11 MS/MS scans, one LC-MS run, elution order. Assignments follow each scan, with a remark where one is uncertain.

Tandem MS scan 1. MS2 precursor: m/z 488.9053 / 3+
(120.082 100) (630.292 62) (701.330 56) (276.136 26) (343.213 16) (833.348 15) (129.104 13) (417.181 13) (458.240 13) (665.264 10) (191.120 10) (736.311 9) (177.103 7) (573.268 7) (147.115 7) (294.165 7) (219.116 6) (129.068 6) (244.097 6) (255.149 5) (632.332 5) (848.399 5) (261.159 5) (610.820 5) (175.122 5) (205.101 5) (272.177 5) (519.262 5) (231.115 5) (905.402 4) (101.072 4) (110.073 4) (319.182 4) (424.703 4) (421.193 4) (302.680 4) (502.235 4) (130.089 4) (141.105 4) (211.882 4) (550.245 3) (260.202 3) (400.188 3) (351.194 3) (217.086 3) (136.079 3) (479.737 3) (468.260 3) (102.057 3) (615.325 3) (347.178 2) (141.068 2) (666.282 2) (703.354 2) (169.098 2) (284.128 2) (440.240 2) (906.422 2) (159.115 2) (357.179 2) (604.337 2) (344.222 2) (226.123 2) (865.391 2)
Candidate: FKDQLPADEC(cam)NK 0.99
Chemical formula: C62H97N17O22S
Precursor mass error: +15.4 ppm
Backbone bonds with an ion: 8 of 11
Fragment ions: 147.12 is y1 | 261.16 is y2 | 421.19 is y3 | 550.25 is y4 | 665.26 is y5 | 736.31 is y6 | 833.35 is y7 | 417.18 is y7^2+ | 519.26 is b4 | 458.24 is b8^2+ | 129.10 is y1-18 | 130.09 is y1-17 | 502.24 is b4-17 | 615.33 is b5-17 | 284.13 is PAD internal | 357.18 is DQL internal | 101.07 is imm(Q) | 102.06 is imm(E) | 120.08 is imm(F)

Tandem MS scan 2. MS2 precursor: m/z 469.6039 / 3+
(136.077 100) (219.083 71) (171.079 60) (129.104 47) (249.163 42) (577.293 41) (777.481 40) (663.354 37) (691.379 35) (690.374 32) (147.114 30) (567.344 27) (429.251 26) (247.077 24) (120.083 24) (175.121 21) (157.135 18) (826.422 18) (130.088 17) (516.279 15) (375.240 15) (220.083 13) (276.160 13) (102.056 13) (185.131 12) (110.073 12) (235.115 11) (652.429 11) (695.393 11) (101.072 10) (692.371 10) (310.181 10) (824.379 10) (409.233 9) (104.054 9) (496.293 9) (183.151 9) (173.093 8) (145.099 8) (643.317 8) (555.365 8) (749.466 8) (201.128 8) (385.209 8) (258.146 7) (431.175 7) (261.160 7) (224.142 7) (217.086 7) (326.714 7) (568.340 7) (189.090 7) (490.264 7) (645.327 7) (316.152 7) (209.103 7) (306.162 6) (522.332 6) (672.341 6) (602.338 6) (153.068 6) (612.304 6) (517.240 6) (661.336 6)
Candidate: IATSEQPIAALHR 0.65
Fragment ions: 175.12 is y1 | 567.34 is y5 | 777.48 is y7 | 185.13 is b2 | 612.30 is b6-18 | 157.14 is a2 | 101.07 is imm(Q) | 102.06 is imm(E) | 110.07 is imm(H)

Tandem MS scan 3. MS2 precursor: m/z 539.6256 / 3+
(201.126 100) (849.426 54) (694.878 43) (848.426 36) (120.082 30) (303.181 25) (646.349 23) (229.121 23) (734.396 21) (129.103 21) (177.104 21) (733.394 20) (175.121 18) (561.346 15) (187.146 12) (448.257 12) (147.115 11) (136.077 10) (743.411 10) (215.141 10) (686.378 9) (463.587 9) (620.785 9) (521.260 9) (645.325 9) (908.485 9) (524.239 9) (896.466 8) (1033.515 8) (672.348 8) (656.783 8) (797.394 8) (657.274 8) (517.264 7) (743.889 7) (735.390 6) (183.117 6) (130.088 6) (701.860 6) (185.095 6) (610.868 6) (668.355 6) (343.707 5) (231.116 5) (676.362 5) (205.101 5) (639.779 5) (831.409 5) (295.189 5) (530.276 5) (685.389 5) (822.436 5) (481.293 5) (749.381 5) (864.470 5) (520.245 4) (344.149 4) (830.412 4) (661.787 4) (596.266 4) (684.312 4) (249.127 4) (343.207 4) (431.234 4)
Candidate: ITINAAHVEYSTAAR 0.70
Fragment ions: 175.12 is y1 | 668.36 is y6 | 797.39 is y7 | 896.47 is y8 | 1033.52 is y9 | 517.26 is y9^2+ | 645.33 is y12^2+ | 701.86 is y13^2+ | 215.14 is b2 | 743.89 is y14-17^2+ | 187.15 is a2 | 136.08 is imm(Y)

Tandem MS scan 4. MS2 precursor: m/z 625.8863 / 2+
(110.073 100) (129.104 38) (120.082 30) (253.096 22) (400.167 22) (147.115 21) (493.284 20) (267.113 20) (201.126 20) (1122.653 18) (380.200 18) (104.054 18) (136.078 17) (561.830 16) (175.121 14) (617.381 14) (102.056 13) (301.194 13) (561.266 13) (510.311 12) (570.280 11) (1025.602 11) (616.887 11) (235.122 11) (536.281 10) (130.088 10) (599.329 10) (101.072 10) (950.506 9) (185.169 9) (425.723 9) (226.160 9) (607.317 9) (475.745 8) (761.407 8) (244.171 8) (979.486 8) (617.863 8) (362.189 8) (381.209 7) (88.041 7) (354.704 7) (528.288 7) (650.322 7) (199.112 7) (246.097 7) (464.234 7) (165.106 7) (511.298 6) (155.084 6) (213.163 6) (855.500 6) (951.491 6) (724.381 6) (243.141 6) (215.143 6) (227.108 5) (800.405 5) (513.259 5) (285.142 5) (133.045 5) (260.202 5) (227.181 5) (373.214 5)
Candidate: KPGLNVVLEGPK 0.90
Chemical formula: C57H99N15O16
Precursor mass error: +14.9 ppm
Backbone bonds with an ion: 7 of 11
Fragment ions: 147.12 is y1 | 244.17 is y2 | 301.19 is y3 | 855.50 is y8 | 1025.60 is y10 | 1122.65 is y11 | 561.83 is y11^2+ | 226.16 is b2 | 510.31 is b5 | 129.10 is y1-18 | 130.09 is y1-17 | 493.28 is b5-17 | 616.89 is parent-18^2+ | 102.06 is imm(E)

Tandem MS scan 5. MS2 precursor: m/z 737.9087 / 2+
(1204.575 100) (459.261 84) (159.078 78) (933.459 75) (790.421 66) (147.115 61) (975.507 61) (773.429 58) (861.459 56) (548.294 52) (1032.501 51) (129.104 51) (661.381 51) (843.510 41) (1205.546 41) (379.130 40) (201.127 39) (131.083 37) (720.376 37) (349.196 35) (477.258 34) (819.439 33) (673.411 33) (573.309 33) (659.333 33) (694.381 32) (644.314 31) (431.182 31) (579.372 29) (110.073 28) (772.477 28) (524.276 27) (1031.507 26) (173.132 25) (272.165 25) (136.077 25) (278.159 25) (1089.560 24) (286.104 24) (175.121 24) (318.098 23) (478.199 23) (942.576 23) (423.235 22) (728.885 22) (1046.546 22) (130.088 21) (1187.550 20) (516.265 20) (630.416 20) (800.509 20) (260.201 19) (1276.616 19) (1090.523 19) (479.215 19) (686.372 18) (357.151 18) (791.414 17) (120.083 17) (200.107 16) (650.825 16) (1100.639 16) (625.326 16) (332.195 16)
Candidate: DTSASAVAVGLK(carb)QGK 0.40
Fragment ions: 147.12 is y1 | 332.20 is y3 | 673.41 is y6 | 772.48 is y7 | 843.51 is y8 | 942.58 is y9 | 1100.64 is y11 | 129.10 is y1-18 | 130.09 is y1-17 | 286.10 is b3-18 | 728.89 is parent-18^2+

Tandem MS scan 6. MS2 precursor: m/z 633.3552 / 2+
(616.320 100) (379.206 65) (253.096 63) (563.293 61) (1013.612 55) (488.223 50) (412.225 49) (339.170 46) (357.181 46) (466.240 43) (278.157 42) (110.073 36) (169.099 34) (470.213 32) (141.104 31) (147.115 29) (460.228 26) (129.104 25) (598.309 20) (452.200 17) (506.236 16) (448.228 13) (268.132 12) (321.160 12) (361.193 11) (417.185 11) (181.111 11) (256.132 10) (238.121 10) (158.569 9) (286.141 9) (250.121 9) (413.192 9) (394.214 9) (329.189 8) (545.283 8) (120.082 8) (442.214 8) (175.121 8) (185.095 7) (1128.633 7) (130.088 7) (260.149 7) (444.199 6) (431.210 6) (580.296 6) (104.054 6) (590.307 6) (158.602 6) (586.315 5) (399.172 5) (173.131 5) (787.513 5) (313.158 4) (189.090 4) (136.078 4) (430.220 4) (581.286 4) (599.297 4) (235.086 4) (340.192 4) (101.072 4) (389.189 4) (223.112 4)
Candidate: HDPETSVLVLR 0.55
Fragment ions: 175.12 is y1 | 787.51 is y7 | 1013.61 is y9 | 1128.63 is y10 | 253.10 is b2 | 235.09 is b2-18 | 431.21 is b8-18^2+ | 110.07 is imm(H)

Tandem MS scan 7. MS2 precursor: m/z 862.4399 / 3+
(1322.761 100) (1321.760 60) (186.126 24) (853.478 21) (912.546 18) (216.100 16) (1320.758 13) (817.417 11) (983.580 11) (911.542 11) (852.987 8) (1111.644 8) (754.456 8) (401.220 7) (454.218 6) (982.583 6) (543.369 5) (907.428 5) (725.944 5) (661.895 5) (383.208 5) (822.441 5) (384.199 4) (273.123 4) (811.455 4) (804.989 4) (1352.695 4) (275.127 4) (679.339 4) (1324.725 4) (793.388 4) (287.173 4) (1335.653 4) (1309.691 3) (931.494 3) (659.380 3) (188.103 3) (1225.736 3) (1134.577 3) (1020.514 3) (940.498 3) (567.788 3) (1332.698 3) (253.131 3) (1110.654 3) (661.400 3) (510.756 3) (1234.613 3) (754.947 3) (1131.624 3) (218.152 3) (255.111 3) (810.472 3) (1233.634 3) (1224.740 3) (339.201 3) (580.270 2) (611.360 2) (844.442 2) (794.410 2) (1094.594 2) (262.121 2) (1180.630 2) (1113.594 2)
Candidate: HHAAYVNNLNVTEEK(carb)YQEALAK 0.40
Fragment ions: 218.15 is y2 | 659.38 is y6 | 822.44 is y7 | 1352.70 is y11 | 275.13 is b2 | 580.27 is b5 | 679.34 is b6 | 793.39 is b7 | 907.43 is b8 | 454.22 is b8^2+ | 1020.51 is b9 | 510.76 is b9^2+ | 567.79 is b10^2+ | 1233.63 is b11 | 1234.61 is y10-17 | 1335.65 is y11-17

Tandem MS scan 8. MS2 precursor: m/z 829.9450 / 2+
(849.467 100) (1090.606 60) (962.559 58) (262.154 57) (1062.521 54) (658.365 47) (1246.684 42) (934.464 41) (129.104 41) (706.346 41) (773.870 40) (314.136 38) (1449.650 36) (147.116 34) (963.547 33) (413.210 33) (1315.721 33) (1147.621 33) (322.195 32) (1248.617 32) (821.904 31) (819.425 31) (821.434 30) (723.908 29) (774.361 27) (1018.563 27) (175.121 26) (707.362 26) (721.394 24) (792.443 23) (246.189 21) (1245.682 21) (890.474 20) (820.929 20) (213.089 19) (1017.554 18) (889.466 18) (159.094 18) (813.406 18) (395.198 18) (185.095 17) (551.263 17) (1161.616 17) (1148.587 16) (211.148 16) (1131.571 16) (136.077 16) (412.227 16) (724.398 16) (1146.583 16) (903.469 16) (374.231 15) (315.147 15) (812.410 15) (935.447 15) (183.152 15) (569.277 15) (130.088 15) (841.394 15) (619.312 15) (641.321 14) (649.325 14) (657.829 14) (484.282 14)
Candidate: GATGGPGAQLGASFLQAR 0.90
Chemical formula: C71H115N23O23
Precursor mass error: +13.2 ppm
Backbone bonds with an ion: 8 of 17
Fragment ions: 175.12 is y1 | 721.39 is y6 | 792.44 is y7 | 849.47 is y8 | 962.56 is y9 | 1090.61 is y10 | 1161.62 is y11 | 1315.72 is y13 | 658.37 is y13^2+ | 569.28 is b8 | 551.26 is b8-18 | 820.93 is parent-18^2+ | 821.43 is parent-17^2+

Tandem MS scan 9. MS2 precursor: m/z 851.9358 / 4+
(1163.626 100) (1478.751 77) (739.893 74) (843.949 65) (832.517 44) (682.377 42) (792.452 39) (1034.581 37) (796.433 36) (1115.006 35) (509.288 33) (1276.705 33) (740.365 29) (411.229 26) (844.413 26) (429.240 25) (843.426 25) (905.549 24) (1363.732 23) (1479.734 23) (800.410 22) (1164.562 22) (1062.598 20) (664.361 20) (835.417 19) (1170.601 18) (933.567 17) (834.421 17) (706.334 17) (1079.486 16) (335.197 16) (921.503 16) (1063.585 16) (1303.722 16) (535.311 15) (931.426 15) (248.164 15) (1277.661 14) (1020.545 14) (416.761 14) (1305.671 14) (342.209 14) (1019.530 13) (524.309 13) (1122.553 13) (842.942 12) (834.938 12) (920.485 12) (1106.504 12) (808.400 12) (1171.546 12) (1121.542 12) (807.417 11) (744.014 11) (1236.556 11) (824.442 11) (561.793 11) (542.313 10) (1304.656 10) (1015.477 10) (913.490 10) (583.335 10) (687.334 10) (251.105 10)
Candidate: LFEDLKEDDKTHEMEPAEAIETPLLPHQK with an M+1 precursor 0.60
Fragment ions: 509.29 is y4 | 832.52 is y7 | 416.76 is y7^2+ | 933.57 is y8 | 1062.60 is y9 | 1079.49 is b18^2+ | 1115.01 is b19^2+ | 1171.55 is b20^2+ | 1106.50 is b19-17^2+

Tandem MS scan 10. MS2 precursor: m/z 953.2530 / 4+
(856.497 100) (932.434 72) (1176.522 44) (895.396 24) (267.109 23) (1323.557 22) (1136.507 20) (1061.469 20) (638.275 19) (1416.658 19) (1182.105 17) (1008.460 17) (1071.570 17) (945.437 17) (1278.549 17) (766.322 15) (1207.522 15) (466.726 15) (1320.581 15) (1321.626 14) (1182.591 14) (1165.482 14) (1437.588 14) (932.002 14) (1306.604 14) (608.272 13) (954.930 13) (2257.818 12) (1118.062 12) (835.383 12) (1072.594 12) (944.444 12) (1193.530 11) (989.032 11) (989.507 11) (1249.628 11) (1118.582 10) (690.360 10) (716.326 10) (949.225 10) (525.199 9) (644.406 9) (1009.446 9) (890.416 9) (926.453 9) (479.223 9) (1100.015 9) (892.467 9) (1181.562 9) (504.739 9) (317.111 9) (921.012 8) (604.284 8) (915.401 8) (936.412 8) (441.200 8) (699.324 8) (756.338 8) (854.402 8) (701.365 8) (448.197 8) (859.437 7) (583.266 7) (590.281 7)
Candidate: HEEEIQELQAQIQEQHVQIDVDVSKPDLTAALR 0.90
Chemical formula: C163H265N47O58
Precursor mass error: +15.7 ppm
Backbone bonds with an ion: 11 of 32
Fragment ions: 644.41 is y6 | 856.50 is y8 | 989.03 is y18^2+ | 267.11 is b2 | 525.20 is b4 | 638.28 is b5 | 766.32 is b6 | 895.40 is b7 | 448.20 is b7^2+ | 1008.46 is b8 | 504.74 is b8^2+ | 1136.51 is b9 | 604.28 is b10^2+

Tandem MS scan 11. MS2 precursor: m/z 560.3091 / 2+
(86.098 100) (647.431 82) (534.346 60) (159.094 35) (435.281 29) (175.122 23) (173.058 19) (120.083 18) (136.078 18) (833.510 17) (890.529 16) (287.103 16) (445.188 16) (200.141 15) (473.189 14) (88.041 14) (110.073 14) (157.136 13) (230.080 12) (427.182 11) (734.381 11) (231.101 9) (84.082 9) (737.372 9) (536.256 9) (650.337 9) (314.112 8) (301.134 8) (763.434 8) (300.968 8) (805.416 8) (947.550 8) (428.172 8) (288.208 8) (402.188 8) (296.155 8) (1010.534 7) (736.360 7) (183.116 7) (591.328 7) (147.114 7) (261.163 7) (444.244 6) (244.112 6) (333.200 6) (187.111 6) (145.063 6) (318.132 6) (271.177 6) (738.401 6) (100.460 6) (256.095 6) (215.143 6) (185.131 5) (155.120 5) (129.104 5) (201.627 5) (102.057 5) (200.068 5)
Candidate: DGGGWIVFLR 0.99
Chemical formula: C53H78N14O13
Precursor mass error: +14.6 ppm
Backbone bonds with an ion: 8 of 9
Fragment ions: 175.12 is y1 | 288.21 is y2 | 435.28 is y3 | 534.35 is y4 | 647.43 is y5 | 833.51 is y6 | 890.53 is y7 | 947.55 is y8 | 173.06 is b2 | 230.08 is b3 | 287.10 is b4 | 473.19 is b5 | 271.18 is y2-17 | 88.04 is a1 | 145.06 is a2 | 445.19 is a5 | 244.11 is GW internal | 261.16 is FL internal | 301.13 is GGW internal | 86.10 is imm(L/I) | 120.08 is imm(F) | 159.09 is imm(W)

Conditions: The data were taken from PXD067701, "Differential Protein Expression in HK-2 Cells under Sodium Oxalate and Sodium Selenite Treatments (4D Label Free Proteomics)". Sample origin: Homo sapiens. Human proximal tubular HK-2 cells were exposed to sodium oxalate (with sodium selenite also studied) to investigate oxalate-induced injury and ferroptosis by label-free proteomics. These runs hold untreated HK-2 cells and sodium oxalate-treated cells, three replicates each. Sample details: strain: HK-2; material: cells; treatment: sodium oxalate. The proteins were cleaved with trypsin. Note that the data were acquired on Q Exactive with HCD fragmentation.